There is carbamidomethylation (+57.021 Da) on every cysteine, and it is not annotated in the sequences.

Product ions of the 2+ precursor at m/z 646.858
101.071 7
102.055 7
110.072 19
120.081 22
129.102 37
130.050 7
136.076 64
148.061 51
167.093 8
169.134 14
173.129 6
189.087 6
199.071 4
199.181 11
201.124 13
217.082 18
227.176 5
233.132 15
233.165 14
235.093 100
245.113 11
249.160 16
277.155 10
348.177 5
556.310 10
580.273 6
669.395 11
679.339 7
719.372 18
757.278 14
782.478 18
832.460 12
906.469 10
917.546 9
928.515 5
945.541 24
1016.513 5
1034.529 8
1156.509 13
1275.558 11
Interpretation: LLKQADLYISE
Certainty: firm
Modifications: none; Formula: C59H97N13O19; Share of listed intensity explained: 59%; Cleavages seen: 6 of 10; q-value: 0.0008; Precursor neutral mass: 1291.701 Da
Explained peaks:
Imm-Q: 101.071
Imm-E: 102.055
y1-H2O: 130.050
Imm-Y: 136.076
y1: 148.061
internal IS-CO: 173.129
a2: 199.181
internal IS: 201.124
y2-H2O: 217.082
b2: 227.176
y2: 235.093
internal LY-CO: 249.160
internal LY: 277.155
y3: 348.177
b6: 669.395
b7: 782.478
a8: 917.546
b8-NH3: 928.515
b8: 945.541

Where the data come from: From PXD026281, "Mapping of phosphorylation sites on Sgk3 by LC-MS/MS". Species: Homo sapiens. Conditions of this sample: strain: HEK 293T cells (expression host); material: purified recombinant Sgk3 protein; extract: GluC digest. Protein digestion was performed with Glu-C. Mass spectrometer: Q Exactive. Peaks come from MaxQuant's processed lists, in which most multiply charged fragments are given as 1+.